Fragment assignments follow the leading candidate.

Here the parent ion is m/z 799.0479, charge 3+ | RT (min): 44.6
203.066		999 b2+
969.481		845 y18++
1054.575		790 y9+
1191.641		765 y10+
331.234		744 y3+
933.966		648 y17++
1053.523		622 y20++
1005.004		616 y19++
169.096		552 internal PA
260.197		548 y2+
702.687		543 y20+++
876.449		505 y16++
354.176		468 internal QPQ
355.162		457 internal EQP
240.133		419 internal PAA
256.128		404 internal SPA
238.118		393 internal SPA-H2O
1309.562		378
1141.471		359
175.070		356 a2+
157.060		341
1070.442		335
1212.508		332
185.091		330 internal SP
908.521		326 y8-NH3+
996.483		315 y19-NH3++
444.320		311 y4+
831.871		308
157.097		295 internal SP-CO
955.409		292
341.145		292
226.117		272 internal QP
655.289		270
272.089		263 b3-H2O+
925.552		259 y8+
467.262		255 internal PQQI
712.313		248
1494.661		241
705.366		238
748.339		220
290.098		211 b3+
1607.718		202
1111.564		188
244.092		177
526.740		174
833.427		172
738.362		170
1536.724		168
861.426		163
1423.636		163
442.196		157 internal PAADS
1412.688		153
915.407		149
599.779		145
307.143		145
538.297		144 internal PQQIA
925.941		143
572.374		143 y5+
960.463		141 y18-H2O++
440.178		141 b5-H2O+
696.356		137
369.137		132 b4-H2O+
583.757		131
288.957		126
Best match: SDSPAADSDASSLHEQPQQIAIK - 99%
Modified residues: none
Molecular formula: C99H159N29O40
Monoisotopic mass: 2394.1299 Da
Precursor mass error: -3.4 ppm
Matched intensity: 69%
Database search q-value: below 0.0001
From protein: Microfibrillar-associated protein 3-like (MFAP3L, O75121)
Position in protein: 296-318
Protein's organism: Homo sapiens
Stretches of unproven order: S1-D2, S8-L13, Q16-Q18, I22-K23

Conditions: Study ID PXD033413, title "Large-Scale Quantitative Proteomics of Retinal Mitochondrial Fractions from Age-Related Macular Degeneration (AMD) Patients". Organism of origin: Homo sapiens. Digestion protease: trypsin. Acquisition instrument: Orbitrap Fusion Lumos.